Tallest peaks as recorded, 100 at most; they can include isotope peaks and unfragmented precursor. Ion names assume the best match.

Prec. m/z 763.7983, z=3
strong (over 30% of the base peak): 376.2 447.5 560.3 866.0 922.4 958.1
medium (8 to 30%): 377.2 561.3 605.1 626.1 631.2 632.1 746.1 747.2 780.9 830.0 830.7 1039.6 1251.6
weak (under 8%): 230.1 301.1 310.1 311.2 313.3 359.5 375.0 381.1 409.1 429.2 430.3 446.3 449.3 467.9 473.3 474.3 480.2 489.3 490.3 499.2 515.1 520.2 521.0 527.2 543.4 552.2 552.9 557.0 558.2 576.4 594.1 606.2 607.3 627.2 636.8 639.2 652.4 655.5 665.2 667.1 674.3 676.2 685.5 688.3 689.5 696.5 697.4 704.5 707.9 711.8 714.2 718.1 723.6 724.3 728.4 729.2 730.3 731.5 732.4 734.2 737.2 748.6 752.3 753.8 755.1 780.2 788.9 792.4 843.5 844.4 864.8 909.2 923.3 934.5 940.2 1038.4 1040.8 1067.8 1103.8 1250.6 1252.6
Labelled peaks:
- 866.0: b14++
- 447.5: y2
- 922.4: b15++
- 376.2: y1
- 560.3: y3
- 830.0: b13++
- 377.2: y1 isotope
- 631.2: y4
- 780.9: b12++
- 605.1: b3
- 561.3: y3 isotope
- 626.1: b9++
- 1039.6: y8
- 730.3: y5
- 1250.6: b9
- 1040.8: y8 isotope
- 606.2: b3 isotope
- 843.5: y6
Ranked matches: {"(+229.16)-YLVPAC(+57.02)IGFPVLVALAK(+229.16)": 0.99}
Modifications: a TMT 6/10/11-plex tag on the N-terminus, carbamidomethylation on C6 and a TMT 6/10/11-plex tag on K17
Mass error: -0.2 ppm
Intensity explained: 57%
Bond coverage: 8 of 16
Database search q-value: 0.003
Protein: Signal peptide peptidase (HM13, Q8TCT9)
Position in protein: 321-337
Observed mass: 2288.373 Da
Peptide ends: one end was not made by the enzyme
Residues whose order the peaks leave open: Y1-V3, P4-F9, P10-V11

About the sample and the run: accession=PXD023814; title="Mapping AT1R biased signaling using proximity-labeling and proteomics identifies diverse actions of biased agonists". In terms of species, the sample is from Homo sapiens. Experimental condition: material: cells (streptavidin-enriched proximity-labeled proteins); genotype: doxycycline-inducible AT1R-APEX overexpression; extract: biotin-streptavidin enrichment; method: TMT multiplexed labeling, Orbitrap. enzyme=trypsin. Which fragmentation method? CID. MS2 resolution: low (0.5 m/z tolerance).